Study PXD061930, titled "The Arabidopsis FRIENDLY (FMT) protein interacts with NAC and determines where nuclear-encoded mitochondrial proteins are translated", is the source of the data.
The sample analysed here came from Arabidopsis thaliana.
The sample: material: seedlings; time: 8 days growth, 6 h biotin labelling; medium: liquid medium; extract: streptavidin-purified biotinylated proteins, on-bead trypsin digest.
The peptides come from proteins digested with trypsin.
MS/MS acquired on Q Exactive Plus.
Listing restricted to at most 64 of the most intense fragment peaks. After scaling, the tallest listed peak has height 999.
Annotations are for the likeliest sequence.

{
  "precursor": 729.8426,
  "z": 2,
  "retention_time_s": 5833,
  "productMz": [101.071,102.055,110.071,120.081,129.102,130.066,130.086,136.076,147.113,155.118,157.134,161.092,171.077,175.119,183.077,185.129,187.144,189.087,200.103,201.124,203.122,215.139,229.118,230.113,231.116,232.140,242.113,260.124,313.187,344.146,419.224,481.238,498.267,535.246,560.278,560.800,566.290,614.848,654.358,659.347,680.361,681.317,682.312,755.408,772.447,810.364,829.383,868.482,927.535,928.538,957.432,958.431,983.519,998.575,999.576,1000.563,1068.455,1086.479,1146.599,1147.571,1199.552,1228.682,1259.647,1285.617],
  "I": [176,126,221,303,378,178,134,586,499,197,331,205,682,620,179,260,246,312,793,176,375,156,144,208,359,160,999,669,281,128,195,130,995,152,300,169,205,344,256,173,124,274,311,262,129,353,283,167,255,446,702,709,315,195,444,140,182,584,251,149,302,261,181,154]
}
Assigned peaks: 147.11 = y1, 419.22 = y4, 566.29 = y5, 681.32 = y6, 810.36 = y7, 957.43 = y8, 1086.48 = y9, 1199.55 = y10, 189.09 = b2, 260.12 = b3, 129.10 = y1-H2O, 130.09 = y1-NH3, 201.12 = y2-NH3, 1068.46 = y9-H2O, 171.08 = b2-H2O, 242.11 = b3-H2O, 161.09 = a2, 102.06 = E immonium, 120.08 = F immonium, 958.43 = y8 isotope
Matches:
1. TSALEFEDFNSAK (confidence 0.99)
Chemical formula: C64H95N15O24 | Theoretical neutral mass: 1457.6674 Da | Precursor error: +2.2 ppm | Measured neutral mass: 1457.671 Da | Stretches of unproven order: T1-S2, N10-A12